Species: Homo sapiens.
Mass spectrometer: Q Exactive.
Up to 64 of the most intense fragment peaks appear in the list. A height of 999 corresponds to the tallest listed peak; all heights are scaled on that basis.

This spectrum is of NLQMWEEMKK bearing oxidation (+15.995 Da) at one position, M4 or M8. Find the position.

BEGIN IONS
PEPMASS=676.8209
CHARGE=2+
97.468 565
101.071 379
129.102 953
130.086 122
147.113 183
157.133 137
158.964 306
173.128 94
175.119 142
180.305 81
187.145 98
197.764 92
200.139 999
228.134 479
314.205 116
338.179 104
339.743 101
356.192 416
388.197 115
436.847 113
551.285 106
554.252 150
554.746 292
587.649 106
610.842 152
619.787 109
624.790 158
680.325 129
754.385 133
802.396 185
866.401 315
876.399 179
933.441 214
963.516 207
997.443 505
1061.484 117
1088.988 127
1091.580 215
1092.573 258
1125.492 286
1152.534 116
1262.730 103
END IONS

The site turns out to be M8: NLQMWEEM(ox)KK. The ion evidence from y4 at 551.285, y5 at 680.325 and y6 at 866.401 matches a modified M8 and not a modification on M4.

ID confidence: confident, 99%
Identified fragments: 101.071 Q immonium, 129.102 y1-H2O, 130.086 y1-NH3, 147.113 y1, 200.139 a2, 228.134 b2, 338.179 b3-H2O, 356.192 b3, 551.285 y4, 554.252 y8-H2O²⁺, 554.746 y8-NH3²⁺, 619.787 y9²⁺, 680.325 y5, 802.396 y6-CH4SO, 866.401 y6, 933.441 y7-CH4SO, 997.443 y7, 1125.492 y8